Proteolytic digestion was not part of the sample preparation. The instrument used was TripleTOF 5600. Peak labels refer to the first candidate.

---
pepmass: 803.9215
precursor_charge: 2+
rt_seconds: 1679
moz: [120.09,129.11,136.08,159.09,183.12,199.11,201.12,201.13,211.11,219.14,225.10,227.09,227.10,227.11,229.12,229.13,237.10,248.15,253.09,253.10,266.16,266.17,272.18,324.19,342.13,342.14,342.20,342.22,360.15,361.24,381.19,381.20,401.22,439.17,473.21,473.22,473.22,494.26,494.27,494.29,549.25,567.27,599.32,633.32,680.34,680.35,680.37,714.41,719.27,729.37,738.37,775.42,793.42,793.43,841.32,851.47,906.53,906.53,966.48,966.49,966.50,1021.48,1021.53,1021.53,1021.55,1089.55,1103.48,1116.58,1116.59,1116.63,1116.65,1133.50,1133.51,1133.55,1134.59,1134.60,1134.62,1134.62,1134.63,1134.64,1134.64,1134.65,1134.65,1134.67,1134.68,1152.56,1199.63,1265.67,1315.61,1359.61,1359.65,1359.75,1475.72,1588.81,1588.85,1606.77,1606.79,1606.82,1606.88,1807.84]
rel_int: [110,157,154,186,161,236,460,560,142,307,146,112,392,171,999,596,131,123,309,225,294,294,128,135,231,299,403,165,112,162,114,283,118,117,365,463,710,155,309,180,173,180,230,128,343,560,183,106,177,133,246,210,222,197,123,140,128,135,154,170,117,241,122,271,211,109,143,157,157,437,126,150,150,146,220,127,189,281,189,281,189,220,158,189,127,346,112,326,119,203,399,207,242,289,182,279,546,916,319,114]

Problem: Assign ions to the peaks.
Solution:
mz,ion
473.22,y4+
714.41,y6+
851.47,y7+
966.49,y8+
1152.56,y9+
1265.67,y10+
633.32,y10++
229.12,b2+
342.20,b3+
1021.55,b8+
1134.63,b9+
738.37,b12++
211.11,b2-H2O+
324.19,b3-H2O+
1116.63,b9-H2O+
729.37,b12-H2O++
201.12,a2+
342.13,int PED
381.19,int DHK
439.17,int WDH
494.27,int DHKI
567.27,int WDHK
159.09,imm(W)

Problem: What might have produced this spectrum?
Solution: EVILWDHKIPEDI (firm)

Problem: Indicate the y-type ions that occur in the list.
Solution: y4, y6, y7, y8, y9 and y10.